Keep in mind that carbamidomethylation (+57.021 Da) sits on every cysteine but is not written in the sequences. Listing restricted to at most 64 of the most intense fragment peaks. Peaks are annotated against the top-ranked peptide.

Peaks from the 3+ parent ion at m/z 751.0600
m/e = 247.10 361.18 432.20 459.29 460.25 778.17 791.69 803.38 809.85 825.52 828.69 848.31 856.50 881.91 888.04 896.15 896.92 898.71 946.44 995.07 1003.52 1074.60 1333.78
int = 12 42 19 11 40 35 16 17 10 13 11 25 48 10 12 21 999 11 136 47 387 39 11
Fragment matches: y(4) at 459.29 | y(14)^2+ at 848.31 | y(16)^2+ at 946.44 | y(17)^2+ at 1003.52 | b(2) at 247.10 | b(3) at 361.18 | b(4) at 460.25 | b(15)^2+ or y(15)^2+ at 896.92
Hits:
1) DMNVPLIFINTLHHFPETL [high]
Theoretical neutral mass: 2250.1507 Da
Precursor error: +3.3 ppm
Share of listed intensity explained: 84%
Backbone bonds with an ion: 5 of 18
Taxon: Schizosaccharomyces pombe
Observed mass: 2250.158 Da

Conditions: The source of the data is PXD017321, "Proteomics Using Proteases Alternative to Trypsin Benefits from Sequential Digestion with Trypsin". This one is from Schizosaccharomyces pombe OY26. Fragmentation by CID; spectra measured on LTQ Orbitrap Elite. The fragment scans are low resolution (about ±0.5 m/z).